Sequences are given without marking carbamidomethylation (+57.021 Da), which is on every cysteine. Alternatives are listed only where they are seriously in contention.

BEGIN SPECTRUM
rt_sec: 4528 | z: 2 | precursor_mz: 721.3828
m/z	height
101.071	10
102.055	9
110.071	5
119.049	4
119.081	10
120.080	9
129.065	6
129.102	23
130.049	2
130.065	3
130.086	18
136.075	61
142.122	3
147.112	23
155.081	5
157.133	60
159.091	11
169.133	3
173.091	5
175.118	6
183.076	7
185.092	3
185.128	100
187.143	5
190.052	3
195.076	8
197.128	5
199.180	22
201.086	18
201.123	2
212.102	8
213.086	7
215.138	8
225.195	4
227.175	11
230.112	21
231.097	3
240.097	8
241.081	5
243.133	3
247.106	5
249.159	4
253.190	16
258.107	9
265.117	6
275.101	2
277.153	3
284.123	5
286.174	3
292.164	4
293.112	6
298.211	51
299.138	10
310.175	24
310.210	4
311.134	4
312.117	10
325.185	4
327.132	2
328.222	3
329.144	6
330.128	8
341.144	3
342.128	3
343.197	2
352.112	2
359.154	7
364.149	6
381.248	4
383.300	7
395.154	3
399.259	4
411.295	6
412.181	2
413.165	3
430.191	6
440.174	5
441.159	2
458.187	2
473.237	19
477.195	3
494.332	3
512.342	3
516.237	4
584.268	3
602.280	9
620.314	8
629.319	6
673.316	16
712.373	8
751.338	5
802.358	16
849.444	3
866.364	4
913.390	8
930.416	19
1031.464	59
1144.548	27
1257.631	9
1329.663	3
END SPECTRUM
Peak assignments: [(147.112, "y(1) +K"), (310.175, "y(2) +Y"), (473.237, "y(3) +Y"), (602.280, "y(4) +E"), (673.316, "y(5) +A"), (802.358, "y(6) +E"), (930.416, "y(7) +Q"), (1031.464, "y(8) +T"), (516.237, "y(8)(2+)"), (1144.548, "y(9) +L"), (1257.631, "y(10) +L"), (629.319, "y(10)(2+)"), (185.128, "b(2) +LA"), (298.211, "b(3) +L"), (411.295, "b(4) +L"), (512.342, "b(5) +T"), (129.102, "y(1)-H2O"), (130.086, "y(1)-NH3"), (292.164, "y(2)-H2O"), (584.268, "y(4)-H2O"), (913.390, "y(7)-NH3"), (620.314, "y(10)-H2O(2+)"), (494.332, "b(5)-H2O"), (157.133, "a(2)"), (383.300, "a(4)"), (712.373, "parent-H2O(2+)"), (173.091, "EA-CO internal"), (183.076, "EA-H2O internal"), (187.143, "LT-CO internal"), (197.128, "LT-H2O internal"), (199.180, "LL-CO internal"), (201.086, "EA internal"), (212.102, "TQ-H2O internal"), (215.138, "LT internal"), (227.175, "LL internal"), (230.112, "TQ internal"), (240.097, "QE-H2O internal"), (258.107, "QE internal"), (265.117, "EY-CO internal"), (275.101, "EY-H2O internal"), (293.112, "EY internal"), (299.138, "YY-CO internal"), (310.210, "LLT-H2O internal"), (311.134, "QEA-H2O internal"), (312.117, "EAE-H2O internal"), (325.185, "LTQ-H2O internal"), (327.132, "YY internal"), (328.222, "LLT internal"), (329.144, "QEA internal"), (330.128, "EAE internal"), (341.144, "TQE-H2O internal"), (343.197, "LTQ internal"), (359.154, "TQE internal"), (364.149, "AEY internal"), (399.259, "ALLT internal"), (430.191, "TQEA internal"), (458.187, "QEAE internal"), (101.071, "imm Q"), (102.055, "imm E"), (136.075, "imm Y")]
Candidate sequences:
1) LALLTQEAEYYK, probability 99%
PTMs: none
Calculated monoisotopic mass: 1440.7500 Da
Mass error: +0.7 ppm
Bond coverage: 10 of 11
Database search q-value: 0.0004
From protein: Bm4237 (Bm4237, A0A0K0JDS8)
Residues: 85-96
Measured neutral mass: 1440.751 Da
Order not shown by the fragments: L1-A2

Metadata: The sample was obtained from Brugia malayi. Proteins were cut into peptides with trypsin. The spectra come from Q Exactive, and fragmentation was by HCD.